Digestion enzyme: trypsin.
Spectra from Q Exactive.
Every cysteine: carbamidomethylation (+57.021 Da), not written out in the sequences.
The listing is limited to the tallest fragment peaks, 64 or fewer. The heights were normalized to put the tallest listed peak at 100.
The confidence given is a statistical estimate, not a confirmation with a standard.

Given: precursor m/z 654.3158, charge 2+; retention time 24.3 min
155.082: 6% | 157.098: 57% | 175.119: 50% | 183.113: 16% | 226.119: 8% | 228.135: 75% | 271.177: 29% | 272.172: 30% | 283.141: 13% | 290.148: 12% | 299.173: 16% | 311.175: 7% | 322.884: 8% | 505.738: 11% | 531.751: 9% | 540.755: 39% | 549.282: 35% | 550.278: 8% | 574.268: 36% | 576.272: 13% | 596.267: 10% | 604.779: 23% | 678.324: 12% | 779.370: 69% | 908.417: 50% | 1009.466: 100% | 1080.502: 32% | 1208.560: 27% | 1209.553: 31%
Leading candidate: VGAATETEMKDR (very likely, 90%)
PTMs: none; Calculated mass: 1306.6187 Da; Bond coverage: 10 of 11; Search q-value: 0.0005; Neutral mass: 1306.617 Da; Residues the ladder does not order: M9-K10
Assigned peaks:
| m/z | ion |
|---|---|
| 157.10 | b2 |
| 175.12 | y1 |
| 228.14 | b3 |
| 271.18 | a4 |
| 290.15 | y2 |
| 299.17 | b4 |
| 531.75 | y9-H2O²⁺ |
| 540.76 | y9²⁺ |
| 549.28 | y4 |
| 576.27 | y10²⁺ |
| 596.27 | y11-NH3²⁺ |
| 604.78 | y11²⁺ |
| 678.32 | y5 |
| 779.37 | y6 |
| 908.42 | y7 |
| 1009.47 | y8 |
| 1080.50 | y9 |
| 1208.56 | y11 |